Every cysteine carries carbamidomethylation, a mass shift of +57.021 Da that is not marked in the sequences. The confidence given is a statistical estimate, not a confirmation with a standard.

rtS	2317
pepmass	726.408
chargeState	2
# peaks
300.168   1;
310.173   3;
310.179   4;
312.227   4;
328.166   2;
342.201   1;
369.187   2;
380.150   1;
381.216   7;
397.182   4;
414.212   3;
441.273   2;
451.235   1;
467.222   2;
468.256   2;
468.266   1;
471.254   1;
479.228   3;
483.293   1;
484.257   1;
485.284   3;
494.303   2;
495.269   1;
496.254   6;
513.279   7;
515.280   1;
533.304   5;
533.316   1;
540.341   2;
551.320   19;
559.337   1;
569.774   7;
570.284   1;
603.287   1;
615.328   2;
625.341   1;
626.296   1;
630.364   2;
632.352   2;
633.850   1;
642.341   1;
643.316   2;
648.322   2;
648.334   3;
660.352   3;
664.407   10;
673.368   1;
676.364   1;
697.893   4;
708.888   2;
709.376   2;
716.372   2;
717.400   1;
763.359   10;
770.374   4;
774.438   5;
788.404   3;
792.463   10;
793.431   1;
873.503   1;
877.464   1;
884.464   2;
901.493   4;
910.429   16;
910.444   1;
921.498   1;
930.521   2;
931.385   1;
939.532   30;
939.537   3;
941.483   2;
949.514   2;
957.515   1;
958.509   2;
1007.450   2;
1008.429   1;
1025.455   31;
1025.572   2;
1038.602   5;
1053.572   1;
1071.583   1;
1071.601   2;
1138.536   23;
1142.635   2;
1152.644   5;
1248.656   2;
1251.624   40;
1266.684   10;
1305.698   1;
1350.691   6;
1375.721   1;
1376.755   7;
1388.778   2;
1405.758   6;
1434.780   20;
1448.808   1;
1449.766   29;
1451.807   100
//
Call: GKNNVFQIGLAYK, confident, 99%
Modifications: none
Chemical formula: C67H106N18O18
Calculated monoisotopic mass: 1450.7932 Da
Share of listed intensity explained: 49%
Cleavages seen: 12 of 12
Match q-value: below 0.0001
Order not fixed by the main ion series: none
Assigned peaks: b3 at 300.168; y2 at 310.179; int(NNV) at 328.166; y3 at 381.216; b4-NH3 at 397.182; b4 at 414.212; b9-NH3++ at 471.254; a5 at 485.284; y4 at 494.303; b5-H2O at 495.269; b5-NH3 at 496.254; b5 at 513.279; y5 at 551.320; y11-NH3++ at 625.341; a6 at 632.352; y11++ at 633.850; b6-H2O at 642.341; b6-NH3 at 643.316; b6 at 660.352; y6 at 664.407; y12++ at 697.893; prec-H2O++ at 717.400; b7 at 788.404; y7 at 792.463; a8 at 873.503; b8-NH3 at 884.464; b8 at 901.493; a9 at 930.521; y8 at 939.532; b9-NH3 at 941.483; b9 at 958.509; y9 at 1038.602; b10-H2O at 1053.572; b10 at 1071.601; b11 at 1142.635; y10 at 1152.644; y11 at 1266.684; b12 at 1305.698; prec at 1451.807
Further peaks fit a co-eluting peptide: VVILDFDDEKTR (2+, m/z 725.39): b3 at 312.227; y4 at 533.304; b5 at 540.341; y5 at 648.334; y6 at 763.359; y7 at 910.429; y8 at 1025.455; y9 at 1138.536; y10 at 1251.624; y11 at 1350.691

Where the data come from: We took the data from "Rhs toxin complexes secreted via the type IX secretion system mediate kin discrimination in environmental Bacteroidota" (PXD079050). Organism: Chryseobacterium nematophagum. The digest was prepared with trypsin. Tandem mass spectra were obtained on timsTOF HT.